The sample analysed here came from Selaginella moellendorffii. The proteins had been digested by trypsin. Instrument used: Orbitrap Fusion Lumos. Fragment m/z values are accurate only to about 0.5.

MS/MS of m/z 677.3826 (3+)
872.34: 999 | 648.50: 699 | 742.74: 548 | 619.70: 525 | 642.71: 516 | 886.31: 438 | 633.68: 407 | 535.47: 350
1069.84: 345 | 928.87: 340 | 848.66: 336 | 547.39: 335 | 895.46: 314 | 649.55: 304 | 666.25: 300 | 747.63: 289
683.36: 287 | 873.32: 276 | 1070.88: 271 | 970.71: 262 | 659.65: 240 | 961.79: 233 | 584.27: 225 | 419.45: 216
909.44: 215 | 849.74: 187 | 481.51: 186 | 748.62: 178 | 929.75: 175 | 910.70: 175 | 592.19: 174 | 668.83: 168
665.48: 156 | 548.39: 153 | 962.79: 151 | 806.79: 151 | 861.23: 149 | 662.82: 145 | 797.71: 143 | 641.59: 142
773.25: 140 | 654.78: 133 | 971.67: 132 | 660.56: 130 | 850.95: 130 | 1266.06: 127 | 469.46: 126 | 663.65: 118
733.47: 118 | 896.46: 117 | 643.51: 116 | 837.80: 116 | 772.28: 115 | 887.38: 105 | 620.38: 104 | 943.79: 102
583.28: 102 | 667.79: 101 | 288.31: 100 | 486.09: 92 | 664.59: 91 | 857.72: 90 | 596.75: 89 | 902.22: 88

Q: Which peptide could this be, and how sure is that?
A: LQAGVTATDLVLTVTQMLR (confident, 99%)

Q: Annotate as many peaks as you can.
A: 288.31 (y2) | 419.45 (y3) | 469.46 (b5) | 481.51 (y8^2) | 486.09 (b10^2) | 535.47 (b11^2) | 547.39 (y4) | 548.39 (y4 iso1) | 592.19 (b12^2) | 633.68 (b13-H2O^2) | 641.59 (b7) | 642.71 (b13^2) | 648.50 (y5) | 649.55 (y5 iso1) | 742.74 (b15^2) | 747.63 (y6) | 748.62 (y6 iso1) | 797.71 (b16-H2O^2) | 806.79 (b16^2) | 848.66 (y7) | 849.74 (y7 iso1) | 857.72 (b9) | 872.34 (b17^2) | 886.31 (y17-H2O^2) | 895.46 (y17^2) | 928.87 (b18^2) | 961.79 (y8) | 962.79 (y8 iso1) | 970.71 (b10) | 971.67 (b10 iso1) | 1069.84 (b11) | 1070.88 (b11 iso1)